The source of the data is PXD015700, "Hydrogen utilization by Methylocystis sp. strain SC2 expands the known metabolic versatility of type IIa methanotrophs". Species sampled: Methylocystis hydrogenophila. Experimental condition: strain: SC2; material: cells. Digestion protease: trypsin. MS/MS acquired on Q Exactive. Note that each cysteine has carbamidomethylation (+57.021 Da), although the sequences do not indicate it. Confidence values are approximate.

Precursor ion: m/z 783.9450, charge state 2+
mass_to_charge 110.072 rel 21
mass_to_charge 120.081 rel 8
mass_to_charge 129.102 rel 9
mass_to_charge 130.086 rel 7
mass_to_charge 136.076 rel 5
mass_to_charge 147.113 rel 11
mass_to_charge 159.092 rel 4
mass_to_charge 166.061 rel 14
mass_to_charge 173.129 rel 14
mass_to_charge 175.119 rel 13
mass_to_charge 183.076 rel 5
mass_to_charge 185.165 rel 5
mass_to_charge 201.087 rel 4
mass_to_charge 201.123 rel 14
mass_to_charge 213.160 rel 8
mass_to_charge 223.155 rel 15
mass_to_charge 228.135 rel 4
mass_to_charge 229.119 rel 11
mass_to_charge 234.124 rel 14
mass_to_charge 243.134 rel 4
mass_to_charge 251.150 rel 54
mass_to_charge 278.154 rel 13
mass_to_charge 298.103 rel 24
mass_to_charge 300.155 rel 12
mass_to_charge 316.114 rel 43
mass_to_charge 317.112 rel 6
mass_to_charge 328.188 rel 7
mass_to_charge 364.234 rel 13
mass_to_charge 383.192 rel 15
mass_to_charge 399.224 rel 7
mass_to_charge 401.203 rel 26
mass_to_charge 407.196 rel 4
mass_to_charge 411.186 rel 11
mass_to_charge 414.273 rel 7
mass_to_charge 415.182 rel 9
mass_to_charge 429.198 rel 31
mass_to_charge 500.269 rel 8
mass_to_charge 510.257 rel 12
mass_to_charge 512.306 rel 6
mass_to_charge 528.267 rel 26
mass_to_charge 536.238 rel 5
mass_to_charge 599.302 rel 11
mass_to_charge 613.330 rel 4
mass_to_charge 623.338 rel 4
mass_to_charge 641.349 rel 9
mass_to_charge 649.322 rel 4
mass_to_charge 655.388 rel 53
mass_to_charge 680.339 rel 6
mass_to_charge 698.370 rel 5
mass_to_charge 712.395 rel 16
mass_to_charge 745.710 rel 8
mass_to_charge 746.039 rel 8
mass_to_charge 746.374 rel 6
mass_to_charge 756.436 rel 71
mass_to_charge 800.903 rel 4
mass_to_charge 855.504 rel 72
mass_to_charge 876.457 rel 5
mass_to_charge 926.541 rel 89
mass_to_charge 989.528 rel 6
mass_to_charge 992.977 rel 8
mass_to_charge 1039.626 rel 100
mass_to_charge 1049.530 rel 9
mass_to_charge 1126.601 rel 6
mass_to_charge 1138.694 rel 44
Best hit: EADIVLAVTPAQAIR [secure]
Monoisotopic mass: 1565.8777 Da
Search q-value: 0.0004
Measured neutral mass: 1565.875 Da
Residues the ladder does not order: E1-A2, P10-I14
What each peak is:
mass_to_charge 110.072 rel 21 annotation ?
mass_to_charge 120.081 rel 8 annotation ?
mass_to_charge 129.102 rel 9 annotation ?
mass_to_charge 130.086 rel 7 annotation ?
mass_to_charge 136.076 rel 5 annotation ?
mass_to_charge 147.113 rel 11 annotation ?
mass_to_charge 159.092 rel 4 annotation ?
mass_to_charge 166.061 rel 14 annotation ?
mass_to_charge 173.129 rel 14 annotation internal-VT-CO
mass_to_charge 175.119 rel 13 annotation y1
mass_to_charge 183.076 rel 5 annotation b2-H2O
mass_to_charge 185.165 rel 5 annotation internal-IV-CO
mass_to_charge 201.087 rel 4 annotation b2
mass_to_charge 201.123 rel 14 annotation internal-VT
mass_to_charge 213.160 rel 8 annotation internal-IV
mass_to_charge 223.155 rel 15 annotation ?
mass_to_charge 228.135 rel 4 annotation ?
mass_to_charge 229.119 rel 11 annotation internal-DI
mass_to_charge 234.124 rel 14 annotation ?
mass_to_charge 243.134 rel 4 annotation ?
mass_to_charge 251.150 rel 54 annotation ?
mass_to_charge 278.154 rel 13 annotation ?
mass_to_charge 298.103 rel 24 annotation b3-H2O
mass_to_charge 300.155 rel 12 annotation internal-ADI
mass_to_charge 316.114 rel 43 annotation b3
mass_to_charge 317.112 rel 6 annotation ?
mass_to_charge 328.188 rel 7 annotation internal-DIV
mass_to_charge 364.234 rel 13 annotation ?
mass_to_charge 383.192 rel 15 annotation ?
mass_to_charge 399.224 rel 7 annotation internal-ADIV
mass_to_charge 401.203 rel 26 annotation a4
mass_to_charge 407.196 rel 4 annotation ?
mass_to_charge 411.186 rel 11 annotation b4-H2O
mass_to_charge 414.273 rel 7 annotation ?
mass_to_charge 415.182 rel 9 annotation ?
mass_to_charge 429.198 rel 31 annotation b4
mass_to_charge 500.269 rel 8 annotation a5
mass_to_charge 510.257 rel 12 annotation b5-H2O
mass_to_charge 512.306 rel 6 annotation ?
mass_to_charge 528.267 rel 26 annotation b5
mass_to_charge 536.238 rel 5 annotation ?
mass_to_charge 599.302 rel 11 annotation ?
mass_to_charge 613.330 rel 4 annotation ?
mass_to_charge 623.338 rel 4 annotation b6-H2O
mass_to_charge 641.349 rel 9 annotation b6
mass_to_charge 649.322 rel 4 annotation ?
mass_to_charge 655.388 rel 53 annotation y6
mass_to_charge 680.339 rel 6 annotation ?
mass_to_charge 698.370 rel 5 annotation ?
mass_to_charge 712.395 rel 16 annotation ?
mass_to_charge 745.710 rel 8 annotation ?
mass_to_charge 746.039 rel 8 annotation ?
mass_to_charge 746.374 rel 6 annotation ?
mass_to_charge 756.436 rel 71 annotation y7
mass_to_charge 800.903 rel 4 annotation ?
mass_to_charge 855.504 rel 72 annotation y8
mass_to_charge 876.457 rel 5 annotation ?
mass_to_charge 926.541 rel 89 annotation y9
mass_to_charge 989.528 rel 6 annotation ?
mass_to_charge 992.977 rel 8 annotation ?
mass_to_charge 1039.626 rel 100 annotation y10
mass_to_charge 1049.530 rel 9 annotation ?
mass_to_charge 1126.601 rel 6 annotation ?
mass_to_charge 1138.694 rel 44 annotation y11